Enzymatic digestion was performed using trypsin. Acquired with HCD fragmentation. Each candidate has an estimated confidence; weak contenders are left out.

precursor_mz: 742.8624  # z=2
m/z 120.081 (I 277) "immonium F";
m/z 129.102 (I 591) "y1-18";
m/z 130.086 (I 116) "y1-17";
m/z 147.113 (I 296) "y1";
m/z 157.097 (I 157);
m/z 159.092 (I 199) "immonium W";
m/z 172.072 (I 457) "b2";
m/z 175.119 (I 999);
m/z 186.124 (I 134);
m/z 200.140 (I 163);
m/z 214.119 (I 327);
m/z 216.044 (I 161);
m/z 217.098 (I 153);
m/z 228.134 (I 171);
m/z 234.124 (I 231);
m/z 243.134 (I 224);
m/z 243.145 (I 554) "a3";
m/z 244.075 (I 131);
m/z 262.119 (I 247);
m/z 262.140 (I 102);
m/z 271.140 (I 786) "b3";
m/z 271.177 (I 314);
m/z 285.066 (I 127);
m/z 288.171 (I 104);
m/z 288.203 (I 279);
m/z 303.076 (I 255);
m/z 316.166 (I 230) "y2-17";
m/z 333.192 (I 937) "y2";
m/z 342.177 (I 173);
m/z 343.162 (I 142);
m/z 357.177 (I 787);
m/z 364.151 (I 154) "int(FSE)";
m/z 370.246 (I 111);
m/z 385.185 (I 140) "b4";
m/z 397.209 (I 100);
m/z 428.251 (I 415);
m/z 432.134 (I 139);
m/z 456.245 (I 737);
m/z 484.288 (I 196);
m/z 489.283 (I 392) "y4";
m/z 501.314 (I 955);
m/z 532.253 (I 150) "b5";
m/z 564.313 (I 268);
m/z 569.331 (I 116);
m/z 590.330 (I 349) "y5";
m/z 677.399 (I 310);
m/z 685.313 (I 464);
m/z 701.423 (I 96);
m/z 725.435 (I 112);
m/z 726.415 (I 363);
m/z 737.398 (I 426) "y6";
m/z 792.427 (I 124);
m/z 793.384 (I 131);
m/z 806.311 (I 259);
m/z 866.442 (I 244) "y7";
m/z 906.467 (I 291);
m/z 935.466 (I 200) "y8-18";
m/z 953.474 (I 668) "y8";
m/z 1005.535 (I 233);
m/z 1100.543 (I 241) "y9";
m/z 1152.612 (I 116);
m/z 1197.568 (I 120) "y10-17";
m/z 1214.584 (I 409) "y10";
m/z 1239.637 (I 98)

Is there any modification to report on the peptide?
Affirmative: carbamylation on the N-terminus.

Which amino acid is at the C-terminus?
K (lysine).

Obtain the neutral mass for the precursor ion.
First m/z − 1.00728, then × 2: 1483.710 Da.

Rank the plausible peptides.
[Carbamyl]-AGVNFSEFTGVWK - 99%